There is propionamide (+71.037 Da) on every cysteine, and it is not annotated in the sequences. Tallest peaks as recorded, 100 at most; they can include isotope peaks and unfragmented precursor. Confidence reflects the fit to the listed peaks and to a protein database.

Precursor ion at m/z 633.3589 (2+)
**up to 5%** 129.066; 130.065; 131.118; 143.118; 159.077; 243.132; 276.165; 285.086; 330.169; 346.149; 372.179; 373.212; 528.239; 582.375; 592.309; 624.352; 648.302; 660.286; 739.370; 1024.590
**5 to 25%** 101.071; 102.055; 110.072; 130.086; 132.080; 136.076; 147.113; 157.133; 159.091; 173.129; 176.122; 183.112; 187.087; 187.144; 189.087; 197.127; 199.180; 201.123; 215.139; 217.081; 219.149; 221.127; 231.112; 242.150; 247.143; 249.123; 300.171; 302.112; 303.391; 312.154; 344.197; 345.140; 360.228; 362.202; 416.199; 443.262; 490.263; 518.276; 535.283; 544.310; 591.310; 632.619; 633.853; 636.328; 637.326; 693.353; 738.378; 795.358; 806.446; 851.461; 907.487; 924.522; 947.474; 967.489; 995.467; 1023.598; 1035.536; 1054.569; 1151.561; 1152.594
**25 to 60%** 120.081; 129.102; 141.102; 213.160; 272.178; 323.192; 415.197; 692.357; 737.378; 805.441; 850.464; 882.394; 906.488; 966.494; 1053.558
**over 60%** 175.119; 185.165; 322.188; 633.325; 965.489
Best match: IVFTITTGAGSAK 0.99
PTMs: none
Monoisotopic mass: 1264.7027 Da
Mass error: +0.4 ppm
Explained intensity: 30%
Bond coverage: 8 of 12
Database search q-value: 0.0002
Organism: Homo sapiens
What each peak is: 185.17 = a2; 692.36 = y8; 1053.56 = y11; 213.16 = b2; 120.08 = Imm-F; 805.44 = y9; 129.10 = y1-H2O; 906.49 = y10; 591.31 = y7; 490.26 = y6; 1054.57 = y11 iso1; 201.12 = y2-NH3; 147.11 = y1; 362.20 = y4; 443.26 = b4-H2O; 907.49 = y10 iso1; 344.20 = y4-H2O; 360.23 = b3; 130.09 = y1-NH3; 806.45 = y9 iso1; 518.28 = y11-H2O++; 624.35 = parent-H2O++; 592.31 = y7 iso1

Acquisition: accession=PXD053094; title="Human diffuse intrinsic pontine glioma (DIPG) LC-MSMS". Biological source: Homo sapiens. Experimental condition: material: anti-Flag immunoprecipitate from whole-cell lysate; extract: Flag affinity pull-down, SDS-PAGE gel bands. The peptides result from digestion with trypsin. Setup: Q Exactive HF, HCD.